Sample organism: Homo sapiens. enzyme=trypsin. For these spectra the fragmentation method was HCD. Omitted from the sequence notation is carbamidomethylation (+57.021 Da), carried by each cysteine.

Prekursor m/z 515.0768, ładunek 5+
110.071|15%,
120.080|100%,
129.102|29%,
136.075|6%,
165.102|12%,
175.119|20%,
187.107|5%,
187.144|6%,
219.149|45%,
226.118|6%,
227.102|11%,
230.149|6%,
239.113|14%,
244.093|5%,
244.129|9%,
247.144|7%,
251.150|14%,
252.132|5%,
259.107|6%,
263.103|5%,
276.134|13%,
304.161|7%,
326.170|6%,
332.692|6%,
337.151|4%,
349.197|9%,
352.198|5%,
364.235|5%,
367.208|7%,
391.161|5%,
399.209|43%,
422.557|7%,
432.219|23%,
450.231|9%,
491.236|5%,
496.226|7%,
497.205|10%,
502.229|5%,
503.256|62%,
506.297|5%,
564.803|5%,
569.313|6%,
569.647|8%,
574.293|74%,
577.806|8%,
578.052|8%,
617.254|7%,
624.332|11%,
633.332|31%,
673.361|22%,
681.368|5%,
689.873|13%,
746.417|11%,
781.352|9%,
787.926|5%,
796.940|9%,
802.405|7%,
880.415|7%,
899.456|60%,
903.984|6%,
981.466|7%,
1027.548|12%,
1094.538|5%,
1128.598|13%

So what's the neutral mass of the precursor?
Applying (m/z − 1.00728) × 5 yields 2570.348 Da.

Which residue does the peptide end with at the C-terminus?
Arginine (R).

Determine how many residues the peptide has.
Its length is 22 residues.

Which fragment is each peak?
110.071 = Imm-H | 120.080 = Imm-F | 175.119 = y(1) | 219.149 = a(2) | 227.102 = int PE | 230.149 = int TK | 239.113 = int HT | 244.093 = int QD | 244.129 = int DK | 247.144 = b(2) | 251.150 = int LH | 252.132 = y(4)^2+ | 263.103 = int FD | 276.134 = int FQ | 304.161 = y(2) | 326.170 = int PEV | 349.197 = int HTK-H2O | 352.198 = int LHT | 364.235 = int LLH | 367.208 = int HTK | 391.161 = int FQD | 422.557 = y(11)^3+ | 432.219 = y(3) | 450.231 = y(8)^2+ | 503.256 = y(4) | 564.803 = y(10)^2+ | 574.293 = y(5) | 624.332 = y(11)-H2O^2+ | 633.332 = y(11)^2+ | 673.361 = y(6) | 689.873 = y(12)^2+ | 746.417 = y(13)^2+ | 796.940 = y(14)^2+ | 802.405 = y(7) | 880.415 = b(7) | 899.456 = y(8) | 903.984 = y(16)^2+ | 1027.548 = y(9) | 1128.598 = y(10)

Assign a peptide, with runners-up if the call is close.
  VFQDKFDVTLLHTKPEVAAQER, 0.99

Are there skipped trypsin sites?
The number of missed sites is 1: after K5.

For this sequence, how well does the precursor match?
By calculation the m/z is 515.0771, which means an error of -0.6 ppm.